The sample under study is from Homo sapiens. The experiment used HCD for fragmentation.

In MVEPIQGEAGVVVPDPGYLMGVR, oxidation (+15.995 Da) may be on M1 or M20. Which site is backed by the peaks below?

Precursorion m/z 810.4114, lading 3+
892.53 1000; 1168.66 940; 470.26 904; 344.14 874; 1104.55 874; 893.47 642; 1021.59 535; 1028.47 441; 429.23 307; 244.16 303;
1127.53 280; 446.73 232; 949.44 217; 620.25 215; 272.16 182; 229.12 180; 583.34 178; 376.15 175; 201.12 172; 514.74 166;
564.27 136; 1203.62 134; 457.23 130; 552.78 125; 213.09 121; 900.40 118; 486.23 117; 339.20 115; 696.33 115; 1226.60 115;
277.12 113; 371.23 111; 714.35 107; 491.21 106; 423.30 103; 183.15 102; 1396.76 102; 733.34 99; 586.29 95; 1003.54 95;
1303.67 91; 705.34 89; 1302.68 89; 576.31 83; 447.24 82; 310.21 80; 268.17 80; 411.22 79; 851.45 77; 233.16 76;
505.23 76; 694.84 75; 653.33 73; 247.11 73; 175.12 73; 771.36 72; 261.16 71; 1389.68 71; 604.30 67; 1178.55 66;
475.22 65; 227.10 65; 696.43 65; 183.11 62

Judged by b10 at 1028.47, y10 at 1104.55 and b11 at 1127.53, the fit is to M1 and not to M20. So it is M1: M[Oxidation]VEPIQGEAGVVVPDPGYLMGVR.

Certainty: 99%
Peak identities:
  175.12 y1
  183.11 b2-CH4SO
  247.11 b2
  339.20 internal PIQ
  376.15 b3
  411.22 internal VVPD
  446.73 y8²⁺
  552.78 y10²⁺
  586.29 b5
  696.33 b6-H2O
  714.35 b6
  771.36 b7
  900.40 b8
  1028.47 b10
  1104.55 y10
  1127.53 b11
  1203.62 y11
  1226.60 b12
  1302.68 y12
  1303.67 y12 M+1